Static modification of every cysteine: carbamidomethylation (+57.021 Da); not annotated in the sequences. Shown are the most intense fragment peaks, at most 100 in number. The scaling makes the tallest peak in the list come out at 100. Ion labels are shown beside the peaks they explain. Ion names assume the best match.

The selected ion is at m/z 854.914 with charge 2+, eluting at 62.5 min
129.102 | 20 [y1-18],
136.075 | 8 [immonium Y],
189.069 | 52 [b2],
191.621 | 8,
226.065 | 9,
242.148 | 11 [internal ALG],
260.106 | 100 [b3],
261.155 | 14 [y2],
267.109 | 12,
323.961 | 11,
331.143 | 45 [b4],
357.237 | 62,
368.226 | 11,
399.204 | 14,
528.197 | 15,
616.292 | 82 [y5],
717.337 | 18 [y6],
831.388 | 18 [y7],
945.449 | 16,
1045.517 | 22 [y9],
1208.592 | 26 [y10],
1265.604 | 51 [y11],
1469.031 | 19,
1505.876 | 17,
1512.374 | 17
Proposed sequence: GMAALGYTLNTPEENK
How sure: very strong, 99%
Theoretical neutral mass: 1707.8138 Da | Protein: ATP-dependent zinc metalloprotease FtsH (ftsH, P71408) | Measured neutral mass: 1707.813 Da | Stretches of unproven order: G1-M2, T8-L9, P12-E14, N15-K16

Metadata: Sample details: organism: Helicobacter pylori. Digest: trypsin.